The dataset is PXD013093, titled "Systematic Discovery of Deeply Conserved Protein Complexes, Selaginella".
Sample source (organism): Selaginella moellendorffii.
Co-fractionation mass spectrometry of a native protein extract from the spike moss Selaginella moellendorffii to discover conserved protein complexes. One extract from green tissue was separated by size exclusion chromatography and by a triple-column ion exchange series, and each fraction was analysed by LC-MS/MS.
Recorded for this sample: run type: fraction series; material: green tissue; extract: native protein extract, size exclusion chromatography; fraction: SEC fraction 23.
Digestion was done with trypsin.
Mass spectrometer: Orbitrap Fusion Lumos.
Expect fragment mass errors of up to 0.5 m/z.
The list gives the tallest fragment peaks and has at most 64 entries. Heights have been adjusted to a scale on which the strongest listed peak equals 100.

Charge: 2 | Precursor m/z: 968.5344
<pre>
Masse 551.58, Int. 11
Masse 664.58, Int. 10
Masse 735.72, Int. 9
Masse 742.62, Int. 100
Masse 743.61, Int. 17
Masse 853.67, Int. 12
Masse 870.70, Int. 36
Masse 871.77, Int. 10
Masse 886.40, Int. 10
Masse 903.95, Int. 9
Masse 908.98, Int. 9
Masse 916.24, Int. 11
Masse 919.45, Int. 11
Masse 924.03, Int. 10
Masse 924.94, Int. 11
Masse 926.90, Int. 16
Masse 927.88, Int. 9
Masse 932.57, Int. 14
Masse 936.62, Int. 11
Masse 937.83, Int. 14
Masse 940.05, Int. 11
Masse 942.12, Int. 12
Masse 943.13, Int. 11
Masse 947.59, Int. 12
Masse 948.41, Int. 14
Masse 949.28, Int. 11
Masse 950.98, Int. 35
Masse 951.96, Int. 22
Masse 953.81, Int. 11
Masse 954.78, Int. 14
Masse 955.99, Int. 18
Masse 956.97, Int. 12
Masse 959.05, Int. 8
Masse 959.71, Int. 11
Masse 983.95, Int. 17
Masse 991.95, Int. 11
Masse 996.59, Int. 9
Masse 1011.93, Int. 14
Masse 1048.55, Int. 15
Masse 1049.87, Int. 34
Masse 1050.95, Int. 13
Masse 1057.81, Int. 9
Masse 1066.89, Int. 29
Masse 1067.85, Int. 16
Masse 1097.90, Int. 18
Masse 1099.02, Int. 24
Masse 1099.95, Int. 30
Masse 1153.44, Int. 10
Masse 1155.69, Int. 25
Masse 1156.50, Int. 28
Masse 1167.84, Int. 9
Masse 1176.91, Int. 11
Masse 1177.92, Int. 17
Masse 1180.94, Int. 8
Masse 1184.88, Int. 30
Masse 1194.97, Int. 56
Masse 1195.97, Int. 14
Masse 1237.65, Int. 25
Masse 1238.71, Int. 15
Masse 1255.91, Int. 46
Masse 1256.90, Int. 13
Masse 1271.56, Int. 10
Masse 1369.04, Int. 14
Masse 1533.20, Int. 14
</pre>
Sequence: QIVNLIASNIQPLQN[Deamidated]GGR (more likely than not) / QIVNLIASNIQPLQ[Deamidated]NGGR (less likely)
Annotation under the best match:
- b5-NH3, 551.58
- b6-NH3, 664.58
- b7-NH3, 735.72
- y7, 742.62
- y7 isotope, 743.61
- y8-NH3, 853.67
- y8, 870.70
- y8 isotope, 871.77
- b9, 953.81
- prec-H2O++, 959.71
- b10-NH3, 1049.87
- b10-NH3 isotope, 1050.95
- b10, 1066.89
- b10 isotope, 1067.85
- y10, 1097.90
- y11-NH3, 1167.84
- b11-H2O, 1176.91
- b11-NH3, 1177.92
- y11, 1184.88
- b11, 1194.97
- b11 isotope, 1195.97
- y12, 1255.91
- y12 isotope, 1256.90
- y13, 1369.04
- b14, 1533.20